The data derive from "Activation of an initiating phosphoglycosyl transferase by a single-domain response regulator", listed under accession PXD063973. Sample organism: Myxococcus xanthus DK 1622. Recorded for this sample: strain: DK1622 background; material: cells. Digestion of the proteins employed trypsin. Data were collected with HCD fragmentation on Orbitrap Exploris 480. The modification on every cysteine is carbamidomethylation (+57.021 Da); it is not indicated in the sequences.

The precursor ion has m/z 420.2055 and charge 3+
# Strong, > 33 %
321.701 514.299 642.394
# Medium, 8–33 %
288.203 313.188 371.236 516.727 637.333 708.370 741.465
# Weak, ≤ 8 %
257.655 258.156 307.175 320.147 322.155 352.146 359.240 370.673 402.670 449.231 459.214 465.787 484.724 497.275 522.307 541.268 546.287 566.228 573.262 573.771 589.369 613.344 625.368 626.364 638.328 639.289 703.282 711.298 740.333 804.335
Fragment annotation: y2 +M(ox)R (322.155) | y4 +ED (566.228) | y5 +H (703.282) | y5++ (352.146) | y6 +T (804.335) | y6++ (402.670) | y7++ +L (459.214) | y8++ +D (516.727) | y9++ +L (573.262) | y2-CH4SO (258.156) | y5-CH4SO (639.289) | y5-CH4SO++ (320.147) | y6-CH4SO (740.333) | y6-CH4SO++ (370.673) | y8-CH4SO++ (484.724) | y9-CH4SO++ (541.268)
Possible sequences:
1. ILDLTHEDM(ox)R, probable, 90%
Elemental formula: C52H87N15O19S
Precursor error: -6.1 ppm
Matched intensity: 19%
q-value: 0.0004
Source protein: Glyceraldehyde-3-phosphate dehydrogenase (gapA, Q1D8J1)
Position in protein: 188-197
Taxon: Myxococcus xanthus
Order not shown by the fragments: E7-D8, M9-R10